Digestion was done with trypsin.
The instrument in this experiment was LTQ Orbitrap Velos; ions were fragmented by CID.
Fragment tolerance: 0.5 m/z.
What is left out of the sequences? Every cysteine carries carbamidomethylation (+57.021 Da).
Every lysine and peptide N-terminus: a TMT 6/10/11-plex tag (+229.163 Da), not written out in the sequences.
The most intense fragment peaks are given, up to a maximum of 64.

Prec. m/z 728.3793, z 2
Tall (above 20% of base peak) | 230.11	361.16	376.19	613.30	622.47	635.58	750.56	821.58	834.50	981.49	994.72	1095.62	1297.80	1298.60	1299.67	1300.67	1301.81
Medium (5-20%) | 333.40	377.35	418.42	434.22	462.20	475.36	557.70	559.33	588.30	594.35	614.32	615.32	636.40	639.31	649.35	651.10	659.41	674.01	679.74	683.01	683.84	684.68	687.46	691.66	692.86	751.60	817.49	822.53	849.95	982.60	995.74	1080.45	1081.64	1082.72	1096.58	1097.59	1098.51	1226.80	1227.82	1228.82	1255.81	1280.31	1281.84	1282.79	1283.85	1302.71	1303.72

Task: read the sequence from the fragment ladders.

The neutral mass calculated from the precursor m/z 728.3793 and charge 2+ is 1454.744 Da.

The y series goes from the C-terminus, and its starting value is water plus a proton (19.018):
y1 376.19: +357.17 = K(+229.16)
y2 475.36: +99.17 = V
y3 635.58: +160.22 = C(+57.02)
y5 834.50: +198.92 = a mass that would fit A + Q
y6 994.72: +160.22 = C(+57.02)
y7 1095.62: +100.90 = T
Final y -> MH+: 360.13 = M with the terminal +229.16

b series, N-terminal end first, starting from the mass of a proton (1.007):
b1 361.16: +360.15 = M with the terminal +229.16
b2 462.20: +101.04 = T
b3 622.47: +160.27 = C(+57.02)
b4 750.56: +128.09 = Q
b5 821.58: +71.02 = A
b6 981.49: +159.91 = C(+57.02)
b7 1080.45: +98.96 = V
Remainder from the last b ion to MH+ minus water: 357.29 = K(+229.16)

The sequence assigned to this spectrum is MTCQACVK, and its computed mass is 1454.745 Da.

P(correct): 99%
Identified fragments: 333.40: a1, 361.16: b1, 376.19: y1, 377.35: y1 isotope, 434.22: a2, 462.20: b2, 475.36: y2, 594.35: a3, 622.47: b3, 635.58: y3, 636.40: y3 isotope, 750.56: b4, 751.60: b4 isotope, 817.49: y5-NH3, 821.58: b5, 822.53: b5 isotope, 834.50: y5, 981.49: b6, 982.60: b6 isotope, 994.72: y6, 995.74: y6 isotope, 1080.45: b7, 1081.64: b7 isotope, 1095.62: y7, 1096.58: y7 isotope